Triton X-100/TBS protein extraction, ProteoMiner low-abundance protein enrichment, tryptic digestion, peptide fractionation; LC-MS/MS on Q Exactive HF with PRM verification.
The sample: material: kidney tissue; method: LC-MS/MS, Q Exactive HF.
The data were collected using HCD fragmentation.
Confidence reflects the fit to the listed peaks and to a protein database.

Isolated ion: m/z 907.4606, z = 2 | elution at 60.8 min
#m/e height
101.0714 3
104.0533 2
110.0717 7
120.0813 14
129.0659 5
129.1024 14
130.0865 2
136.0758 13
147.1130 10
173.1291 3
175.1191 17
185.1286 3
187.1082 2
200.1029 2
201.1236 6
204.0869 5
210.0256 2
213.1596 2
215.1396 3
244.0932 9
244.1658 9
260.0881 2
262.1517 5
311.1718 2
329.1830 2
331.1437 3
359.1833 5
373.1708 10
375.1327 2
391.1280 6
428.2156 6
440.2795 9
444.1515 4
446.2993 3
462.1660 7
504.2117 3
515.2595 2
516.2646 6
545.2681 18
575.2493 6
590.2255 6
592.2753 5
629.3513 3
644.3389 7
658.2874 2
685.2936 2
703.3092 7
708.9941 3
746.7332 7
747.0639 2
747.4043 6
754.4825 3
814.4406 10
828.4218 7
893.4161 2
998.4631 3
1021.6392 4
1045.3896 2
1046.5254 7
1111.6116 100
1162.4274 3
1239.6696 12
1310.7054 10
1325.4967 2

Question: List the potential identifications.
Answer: LSGDMAQPSLGLVGPESR (confidence 99%)

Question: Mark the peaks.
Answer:
mz,ion
101.07,Imm-Q
104.05,Imm-M
173.13,a2
175.12,y1
200.10,AQ internal
201.12,b2
213.16,LV internal
260.09,SGD internal
262.15,y2
331.14,MAQ internal
373.17,b4
375.13,GDMA internal
391.13,SGDM internal
504.21,b5
545.27,y5
575.25,b6
644.34,y6
685.29,b7-H2O
703.31,b7
814.44,y8
1111.61,y11
1239.67,y12
1310.71,y13

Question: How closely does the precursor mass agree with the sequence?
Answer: From the calculated m/z, 907.4593, an error of +1.5 ppm follows.

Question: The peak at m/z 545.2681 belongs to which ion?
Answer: Identity of m/z 545.2681: y5 - the last 5 residues (GPESR), charge 1+.

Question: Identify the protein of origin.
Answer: Pleckstrin homology domain-containing family A member 7 (PLEKHA7, Q6IQ23), residues 993 to 1010.

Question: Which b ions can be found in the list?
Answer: b2, b4, b5, b6 and b7.